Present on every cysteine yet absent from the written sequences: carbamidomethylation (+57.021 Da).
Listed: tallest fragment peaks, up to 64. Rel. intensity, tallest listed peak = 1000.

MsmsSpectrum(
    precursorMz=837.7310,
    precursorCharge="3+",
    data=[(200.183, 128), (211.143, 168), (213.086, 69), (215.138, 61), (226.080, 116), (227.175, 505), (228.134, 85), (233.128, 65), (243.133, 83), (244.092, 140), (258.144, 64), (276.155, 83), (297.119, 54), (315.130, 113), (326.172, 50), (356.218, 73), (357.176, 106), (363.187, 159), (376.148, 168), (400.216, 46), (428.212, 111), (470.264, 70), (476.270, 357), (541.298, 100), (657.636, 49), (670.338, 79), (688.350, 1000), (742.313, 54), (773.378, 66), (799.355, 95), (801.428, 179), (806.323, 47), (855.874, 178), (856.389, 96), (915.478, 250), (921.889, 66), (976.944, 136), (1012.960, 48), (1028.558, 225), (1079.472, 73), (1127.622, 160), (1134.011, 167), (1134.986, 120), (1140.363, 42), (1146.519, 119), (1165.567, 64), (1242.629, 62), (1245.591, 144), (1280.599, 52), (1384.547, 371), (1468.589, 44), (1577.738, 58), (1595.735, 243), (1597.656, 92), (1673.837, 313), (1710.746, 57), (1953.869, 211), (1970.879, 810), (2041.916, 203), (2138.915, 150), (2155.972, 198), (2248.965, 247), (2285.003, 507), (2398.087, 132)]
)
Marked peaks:
ion	m/z
y2+	276.155
y3+	363.187
y4+	476.270
y6+	688.350
y8+	915.478
y9+	1028.558
y10+	1127.622
y11+	1280.599
y14+	1595.735
y17+	1970.879
y18+	2041.916
y19+	2155.972
y20+	2285.003
y21+	2398.087
b2+	227.175
b3+	356.218
b4+	470.264
b5+	541.298
b12+	1384.547
b15+	1710.746
y2-H2O+	258.144
y6-H2O+	670.338
y14-H2O+	1577.738
y17-NH3+	1953.869
y17-H2O++	976.944
y18-NH3++	1012.960
y19-NH3+	2138.915
y20-H2O++	1134.011
internal-IP	211.143
internal-PD	213.086
internal-IE-CO	215.138
internal-EN-H2O	226.080
internal-LN	228.134
internal-IE	243.133
internal-EN	244.092
internal-ENA-H2O	297.119
internal-ENA	315.130
internal-IPD	326.172
internal-IEN	357.176
internal-PYD	376.148
internal-IENA	428.212
Leading candidate: IIENAPYDSVEDVLNIPDLSEK with a calcium ion in place of two protons (+37.947 Da); the site is not settled, 90%
Protein: Photosystem II extrinsic protein U (psbU, P74765)
Neutral mass: 2510.171 Da

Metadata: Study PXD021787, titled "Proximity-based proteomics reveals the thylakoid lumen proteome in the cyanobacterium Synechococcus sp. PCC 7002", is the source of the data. The study covers Synechococcus sp. and Picosynechococcus sp. PCC 7002. Recorded for this sample: strain: PCC 7002; material: cells; medium: A+ medium, 37 °C, continuous light; treatment: biotin-phenol 2.5 mM 30 min then H2O2 10 mM 1 min (APEX2 labelling); extract: streptavidin enrichment of biotinylated proteins, on-bead trypsin digest. Protease for the digest: trypsin. Spectrometer: Q Exactive HF-X. Peaks come from MaxQuant's processed lists, in which most multiply charged fragments are given as 1+.